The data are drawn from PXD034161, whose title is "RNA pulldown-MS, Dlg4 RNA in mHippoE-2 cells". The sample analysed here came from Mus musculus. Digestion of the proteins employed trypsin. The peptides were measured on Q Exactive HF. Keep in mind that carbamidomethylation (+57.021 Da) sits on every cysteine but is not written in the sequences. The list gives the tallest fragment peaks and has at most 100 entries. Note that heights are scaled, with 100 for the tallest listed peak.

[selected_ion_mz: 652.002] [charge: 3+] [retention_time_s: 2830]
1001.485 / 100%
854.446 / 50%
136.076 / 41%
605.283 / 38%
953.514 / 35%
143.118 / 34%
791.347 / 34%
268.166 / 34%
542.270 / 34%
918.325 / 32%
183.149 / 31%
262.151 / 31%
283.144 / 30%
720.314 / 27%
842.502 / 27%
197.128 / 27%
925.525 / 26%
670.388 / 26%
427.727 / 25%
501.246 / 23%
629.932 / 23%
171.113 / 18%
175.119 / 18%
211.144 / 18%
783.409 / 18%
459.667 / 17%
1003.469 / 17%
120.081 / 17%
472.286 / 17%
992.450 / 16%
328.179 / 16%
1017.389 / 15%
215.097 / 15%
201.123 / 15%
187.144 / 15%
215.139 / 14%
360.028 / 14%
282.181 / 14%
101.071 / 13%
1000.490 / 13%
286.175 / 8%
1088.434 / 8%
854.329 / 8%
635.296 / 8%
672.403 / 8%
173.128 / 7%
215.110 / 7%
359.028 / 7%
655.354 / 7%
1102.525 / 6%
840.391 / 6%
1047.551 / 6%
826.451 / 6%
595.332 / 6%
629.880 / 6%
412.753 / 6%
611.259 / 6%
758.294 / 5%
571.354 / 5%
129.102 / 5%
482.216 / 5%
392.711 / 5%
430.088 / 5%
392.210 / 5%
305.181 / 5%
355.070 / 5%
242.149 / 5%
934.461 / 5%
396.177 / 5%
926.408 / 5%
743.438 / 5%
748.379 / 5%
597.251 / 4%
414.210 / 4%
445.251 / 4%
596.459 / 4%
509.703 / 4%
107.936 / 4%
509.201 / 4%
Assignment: RQEQIQAVPIAN[+0.9840]CQAAR, probability 0.99
Modifications: deamidation on N12; Molecular formula: C80H136N28O27S; Theoretical neutral mass: 1952.9850 Da; Explained intensity: 43%; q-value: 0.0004; Source protein: Plectin (Plec, Q9QXS1); Location: 1374-1390; Order taken from the database: R1-E3, P9-I10, Q14-A16
Peak annotations:
immonium Q: 101.071
y1+: 175.119
AVP internal: 268.166
PIA internal: 282.181
b5++: 328.179
b6++: 392.210
b6++ isotope: 392.711
y7++: 396.177
b3+: 414.210
b7++: 427.727
y4+: 445.251
y9++: 501.246
b4+: 542.270
y5+: 605.283
b5+: 655.354
y6+: 720.314
b6+: 783.409
y7+: 791.347
a7+: 826.451
b7+: 854.446
a8+: 925.525
b8+: 953.514
y9+: 1001.485